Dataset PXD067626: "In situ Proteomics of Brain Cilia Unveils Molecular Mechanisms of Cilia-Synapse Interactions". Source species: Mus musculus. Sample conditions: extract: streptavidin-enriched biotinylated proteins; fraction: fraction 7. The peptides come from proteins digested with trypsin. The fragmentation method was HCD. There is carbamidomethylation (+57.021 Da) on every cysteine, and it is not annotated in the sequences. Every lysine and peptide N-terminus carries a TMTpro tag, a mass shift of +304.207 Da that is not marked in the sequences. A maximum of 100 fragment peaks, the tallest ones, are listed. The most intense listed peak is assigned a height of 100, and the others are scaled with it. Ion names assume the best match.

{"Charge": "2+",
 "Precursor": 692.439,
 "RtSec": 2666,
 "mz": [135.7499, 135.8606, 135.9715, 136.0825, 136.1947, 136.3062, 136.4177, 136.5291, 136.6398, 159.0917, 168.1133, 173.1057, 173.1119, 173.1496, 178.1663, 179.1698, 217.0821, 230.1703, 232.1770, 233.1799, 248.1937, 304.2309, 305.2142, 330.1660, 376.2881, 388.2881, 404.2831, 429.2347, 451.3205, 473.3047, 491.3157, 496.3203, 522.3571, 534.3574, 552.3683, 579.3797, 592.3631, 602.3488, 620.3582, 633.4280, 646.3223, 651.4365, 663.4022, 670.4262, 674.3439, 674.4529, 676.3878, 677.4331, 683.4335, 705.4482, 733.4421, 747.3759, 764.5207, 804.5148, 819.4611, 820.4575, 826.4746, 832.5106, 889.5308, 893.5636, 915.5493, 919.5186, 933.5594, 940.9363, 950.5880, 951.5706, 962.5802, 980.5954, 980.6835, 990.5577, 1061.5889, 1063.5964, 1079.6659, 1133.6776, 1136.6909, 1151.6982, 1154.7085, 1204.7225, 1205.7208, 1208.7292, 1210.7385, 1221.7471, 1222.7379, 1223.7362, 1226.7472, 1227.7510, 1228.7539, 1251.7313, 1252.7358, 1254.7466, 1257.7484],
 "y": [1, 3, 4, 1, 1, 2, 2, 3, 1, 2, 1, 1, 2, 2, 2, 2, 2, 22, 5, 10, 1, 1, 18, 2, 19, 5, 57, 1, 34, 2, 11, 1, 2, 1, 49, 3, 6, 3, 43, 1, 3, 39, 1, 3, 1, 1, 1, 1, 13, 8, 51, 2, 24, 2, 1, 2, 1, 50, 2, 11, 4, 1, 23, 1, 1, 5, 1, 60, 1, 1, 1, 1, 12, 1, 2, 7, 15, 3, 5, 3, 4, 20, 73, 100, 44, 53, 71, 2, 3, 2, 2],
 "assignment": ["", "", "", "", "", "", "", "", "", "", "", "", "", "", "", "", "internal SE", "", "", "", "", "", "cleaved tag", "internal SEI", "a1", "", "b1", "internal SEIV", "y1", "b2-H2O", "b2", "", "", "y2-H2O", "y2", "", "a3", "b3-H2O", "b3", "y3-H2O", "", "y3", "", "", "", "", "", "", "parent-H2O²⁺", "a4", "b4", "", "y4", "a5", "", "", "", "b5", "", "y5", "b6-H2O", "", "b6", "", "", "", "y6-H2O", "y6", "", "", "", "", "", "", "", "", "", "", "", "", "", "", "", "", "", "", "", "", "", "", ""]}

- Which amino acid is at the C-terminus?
  K (lysine).

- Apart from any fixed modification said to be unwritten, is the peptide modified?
  The answer is no.

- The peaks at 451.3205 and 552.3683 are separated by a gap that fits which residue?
  The two peaks differ by 101.0478; this matches threonine (T), residue mass 101.0477.

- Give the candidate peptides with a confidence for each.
  VSEIVTK
Est. probability: 99%
Close rivals: n/a

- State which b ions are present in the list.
  b1, b2, b3, b4, b5 and b6.